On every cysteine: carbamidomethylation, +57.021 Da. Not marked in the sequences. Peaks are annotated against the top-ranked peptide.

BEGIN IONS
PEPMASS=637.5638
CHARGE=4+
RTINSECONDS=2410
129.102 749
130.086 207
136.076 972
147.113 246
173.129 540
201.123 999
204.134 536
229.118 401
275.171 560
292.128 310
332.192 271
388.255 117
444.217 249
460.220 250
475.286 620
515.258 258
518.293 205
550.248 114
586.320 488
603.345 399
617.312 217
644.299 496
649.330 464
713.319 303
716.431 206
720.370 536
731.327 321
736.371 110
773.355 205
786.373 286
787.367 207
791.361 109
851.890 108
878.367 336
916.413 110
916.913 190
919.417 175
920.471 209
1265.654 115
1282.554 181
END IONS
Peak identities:
y1 +K 147.113
y2 +G 204.134
y3 +A 275.171
y4 +L 388.255
y5 +S 475.286
y6 +Q 603.345
y7 +L 716.431
b4 444.217
b5 +A 515.258
b6 +E 644.299
b7 +S 731.327
b8 +M[Oxidation] 878.367
b13^2 787.367
b14^2 +E 851.890
b15^2 +E 916.413
y1-18 129.102
y1-17 130.086
y6-17 586.320
b7-18 713.319
int SL-28 173.129
int SL 201.123
int YQ 292.128
int KYEE 550.248
Imm-Y 136.076
b15^2 M+1 916.913
Best hit: SRAEAESM[Oxidation]YQIKYEELQSLAGK (99%)
Chemical formula: C109H175N29O39S; Precursor mass error: -2.4 ppm; Intensity explained: 72%; Species: Homo sapiens; Stretches of unproven order: S1-E4, Y9-Y13

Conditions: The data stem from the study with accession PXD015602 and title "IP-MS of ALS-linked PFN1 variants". The sample was taken from Homo sapiens. Protease for the digest: trypsin. Instrument = Q Exactive; fragmentation = HCD.